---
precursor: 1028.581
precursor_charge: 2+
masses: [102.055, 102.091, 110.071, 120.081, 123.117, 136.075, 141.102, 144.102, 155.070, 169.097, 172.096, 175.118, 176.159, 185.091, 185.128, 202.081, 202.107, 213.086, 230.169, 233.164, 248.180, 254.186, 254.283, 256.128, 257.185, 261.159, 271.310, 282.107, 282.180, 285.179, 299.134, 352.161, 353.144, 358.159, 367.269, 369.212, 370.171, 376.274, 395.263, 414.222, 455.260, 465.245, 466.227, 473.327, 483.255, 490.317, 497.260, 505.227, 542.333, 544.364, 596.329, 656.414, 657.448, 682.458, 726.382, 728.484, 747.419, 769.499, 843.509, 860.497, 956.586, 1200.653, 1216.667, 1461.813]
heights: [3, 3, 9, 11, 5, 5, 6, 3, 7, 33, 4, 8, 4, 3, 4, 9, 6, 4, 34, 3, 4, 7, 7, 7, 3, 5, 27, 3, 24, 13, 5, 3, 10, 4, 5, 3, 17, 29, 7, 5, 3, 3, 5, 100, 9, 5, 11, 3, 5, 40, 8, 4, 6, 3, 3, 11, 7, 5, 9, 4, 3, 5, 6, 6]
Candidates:
#1 NSPAIIFIDEIDAIAPK[TMT6plex] [0.99]
Modified residues: a TMT 6/10/11-plex tag on K17
Molecular formula: C92[13C]4H155N20[15N]O28
Calculated monoisotopic mass: 2055.1455 Da
Intensity explained: 70%
Backbone bonds with an ion: 12 of 16
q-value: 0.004
Protein match: vesicle-fusing ATPase (NEMVEDRAFT_v1g190325, A7SJ61)
Location: 291-307
Precursor neutral mass: 2055.147 Da
Peak assignments: {"102.055": "E immonium", "120.081": "F immonium", "141.102": "int PA-CO", "169.097": "int PA", "185.091": "int SP", "185.128": "int AI", "202.081": "b2", "230.169": "whole tag", "233.164": "int IF-CO", "256.128": "int SPA", "261.159": "int IF", "282.107": "b3-NH3", "282.180": "int PAI", "299.134": "b3", "352.161": "b4-H2O", "353.144": "b4-NH3", "358.159": "int IDE", "369.212": "int SPAI", "370.171": "b4", "376.274": "y1", "395.263": "int PAII", "455.260": "a5", "465.245": "b5-H2O", "466.227": "b5-NH3", "473.327": "y2", "483.255": "b5", "505.227": "int FIDE", "542.333": "int PAIIF", "544.364": "y3", "657.448": "y4", "726.382": "b7-NH3", "728.484": "y5", "843.509": "y6", "956.586": "y7", "1200.653": "y9"}

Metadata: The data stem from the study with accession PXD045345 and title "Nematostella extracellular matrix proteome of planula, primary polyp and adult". Sample from Nematostella vectensis. Experimental condition: material: decellularized mesoglea (extracellular matrix). For digestion, trypsin was used. Acquisition was done on Q Exactive.